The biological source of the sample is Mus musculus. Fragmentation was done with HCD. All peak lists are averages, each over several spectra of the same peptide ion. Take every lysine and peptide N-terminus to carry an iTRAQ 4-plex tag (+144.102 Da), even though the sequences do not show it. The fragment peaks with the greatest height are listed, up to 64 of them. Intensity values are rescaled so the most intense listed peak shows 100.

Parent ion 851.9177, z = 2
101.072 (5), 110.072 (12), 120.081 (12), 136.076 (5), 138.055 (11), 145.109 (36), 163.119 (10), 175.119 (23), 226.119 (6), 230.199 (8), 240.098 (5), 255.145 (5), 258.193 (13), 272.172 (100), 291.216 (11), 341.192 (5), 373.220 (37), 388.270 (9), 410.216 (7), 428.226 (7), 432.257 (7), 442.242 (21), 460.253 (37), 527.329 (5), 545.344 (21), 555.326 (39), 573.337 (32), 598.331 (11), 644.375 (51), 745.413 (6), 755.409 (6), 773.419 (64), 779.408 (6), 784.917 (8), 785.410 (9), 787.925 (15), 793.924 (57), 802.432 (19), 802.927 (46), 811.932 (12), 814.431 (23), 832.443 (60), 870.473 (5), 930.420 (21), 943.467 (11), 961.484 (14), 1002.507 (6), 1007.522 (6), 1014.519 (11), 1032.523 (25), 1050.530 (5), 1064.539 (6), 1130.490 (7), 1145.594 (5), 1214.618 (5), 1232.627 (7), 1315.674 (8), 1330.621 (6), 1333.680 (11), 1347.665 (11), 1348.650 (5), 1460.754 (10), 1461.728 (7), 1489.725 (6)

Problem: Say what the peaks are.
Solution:
Imm-H	110.072
intact tag	145.109
y1	175.119
a1	230.199
y2-NH3	255.145
b1	258.193
y2	272.172
y3-H3PO4	341.192
b2	373.220
y4-H3PO4	428.226
a3	432.257
b3-H2O	442.242
b3	460.253
a4	545.344
b4-H2O	555.326
b4	573.337
y6-H3PO4	598.331
b5	644.375
a6	745.413
b6-H2O	755.409
b6	773.419
parent-H3PO4^2	802.927
y8-H3PO4	832.443
b7	870.473
y8	930.420
y9-H3PO4	961.484
b8	1007.522
y10-H3PO4	1032.523
y10	1130.490
y12-H3PO4	1232.627
y12	1330.621
b12-H3PO4	1333.680
y13-H3PO4	1347.665
y13-H3PO4 iso1	1348.650

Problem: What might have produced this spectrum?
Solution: LDSLAEPHGLSS(+79.97)PR
P(correct): 98%

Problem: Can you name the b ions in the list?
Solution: b1, b2, b3, b4, b5, b6, b7 and b8.

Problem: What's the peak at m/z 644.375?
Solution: For m/z 644.375, the assignment is b5: the first 5 residues (LDSLA), charge 1+.

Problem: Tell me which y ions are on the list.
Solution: y1, y2, y8, y10 and y12.